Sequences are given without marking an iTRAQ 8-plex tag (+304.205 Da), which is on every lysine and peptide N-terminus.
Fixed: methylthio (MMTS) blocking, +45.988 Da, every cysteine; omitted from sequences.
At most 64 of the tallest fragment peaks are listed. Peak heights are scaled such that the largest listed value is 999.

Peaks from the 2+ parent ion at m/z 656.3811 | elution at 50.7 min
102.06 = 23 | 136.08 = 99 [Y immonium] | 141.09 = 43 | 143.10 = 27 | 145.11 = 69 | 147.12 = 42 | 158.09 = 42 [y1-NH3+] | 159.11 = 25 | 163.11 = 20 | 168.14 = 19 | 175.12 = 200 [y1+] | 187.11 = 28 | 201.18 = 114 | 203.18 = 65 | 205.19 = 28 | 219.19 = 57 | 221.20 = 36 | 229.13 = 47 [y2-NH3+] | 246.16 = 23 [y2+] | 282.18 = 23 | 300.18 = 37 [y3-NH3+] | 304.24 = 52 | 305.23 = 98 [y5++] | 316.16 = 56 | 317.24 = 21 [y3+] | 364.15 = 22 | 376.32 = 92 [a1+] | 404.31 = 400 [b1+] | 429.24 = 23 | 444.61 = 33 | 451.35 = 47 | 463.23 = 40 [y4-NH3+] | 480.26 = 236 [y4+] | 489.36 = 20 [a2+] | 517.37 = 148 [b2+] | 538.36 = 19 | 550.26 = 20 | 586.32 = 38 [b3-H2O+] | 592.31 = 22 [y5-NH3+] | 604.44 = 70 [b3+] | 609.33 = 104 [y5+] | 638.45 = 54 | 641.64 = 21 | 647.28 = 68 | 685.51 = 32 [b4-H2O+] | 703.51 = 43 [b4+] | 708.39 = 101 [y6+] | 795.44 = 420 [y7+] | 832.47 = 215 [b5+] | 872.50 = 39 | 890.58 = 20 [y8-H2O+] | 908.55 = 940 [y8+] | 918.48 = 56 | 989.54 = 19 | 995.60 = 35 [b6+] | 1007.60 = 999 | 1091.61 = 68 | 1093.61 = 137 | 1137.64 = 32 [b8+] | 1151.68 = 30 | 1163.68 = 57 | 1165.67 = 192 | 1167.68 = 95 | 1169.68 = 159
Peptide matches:
1. VISVEYAAR (very strong)
Modifications: only the fixed ones
Calculated monoisotopic mass: 1310.7501 Da
Error: -1.9 ppm
Matched intensity: 55%
Bonds covered: 8 of 8
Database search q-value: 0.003
Precursor neutral mass: 1310.748 Da
Residues whose order the peaks leave open: none

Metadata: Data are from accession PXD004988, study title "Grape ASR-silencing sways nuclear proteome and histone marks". Source species: Vitis vinifera. Conditions of this sample: strain: 41B embryogenic cell line; material: nuclei of embryogenic suspension cells; medium: half-strength MS medium with glycerol, maltose and naphthoxyacetic acid; extract: NaCl fraction (nucleosolic proteins); itraq mix: wild type (4 channels) and VvMSA-RNAi (4 channels). Digestion: trypsin. MS used: LTQ Orbitrap Velos. Low-resolution MS/MS; allow 0.5 m/z on fragment masses.